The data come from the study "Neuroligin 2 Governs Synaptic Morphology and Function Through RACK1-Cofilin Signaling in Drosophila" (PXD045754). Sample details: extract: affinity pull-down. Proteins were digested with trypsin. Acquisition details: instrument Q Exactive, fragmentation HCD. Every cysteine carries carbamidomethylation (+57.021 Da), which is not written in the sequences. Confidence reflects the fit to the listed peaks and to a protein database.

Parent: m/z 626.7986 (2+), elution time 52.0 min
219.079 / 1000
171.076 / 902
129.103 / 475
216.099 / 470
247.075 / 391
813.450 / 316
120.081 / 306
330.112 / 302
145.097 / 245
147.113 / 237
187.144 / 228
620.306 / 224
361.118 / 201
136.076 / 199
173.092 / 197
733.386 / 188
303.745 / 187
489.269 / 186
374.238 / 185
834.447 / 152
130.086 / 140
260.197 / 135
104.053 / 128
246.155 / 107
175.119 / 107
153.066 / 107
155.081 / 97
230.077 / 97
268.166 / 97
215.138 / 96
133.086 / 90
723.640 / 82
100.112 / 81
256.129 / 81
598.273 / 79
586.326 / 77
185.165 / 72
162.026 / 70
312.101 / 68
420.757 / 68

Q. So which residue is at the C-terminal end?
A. K (lysine).

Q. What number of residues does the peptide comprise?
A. 11 residues long.

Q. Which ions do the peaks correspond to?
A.
- imm(M), 104.053
- y1-H2O, 129.103
- y1-NH3, 130.086
- y1, 147.113
- a2, 219.079
- b2, 247.075
- y2, 260.197
- b3-H2O, 330.112
- MDN internal, 361.118
- y3, 374.238
- y4, 489.269
- y5, 620.306
- y6, 733.386
- y7, 834.447

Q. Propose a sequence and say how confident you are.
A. DMTATLMDNLK
Confidence in the match: 99%
Next best: none

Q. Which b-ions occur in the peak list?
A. b2.

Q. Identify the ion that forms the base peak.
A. Ion: a2. m/z: 219.079. Corresponds to the first 2 residues (DM), charge 1+, minus CO.

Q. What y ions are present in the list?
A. y1, y2, y3, y4, y5, y6 and y7.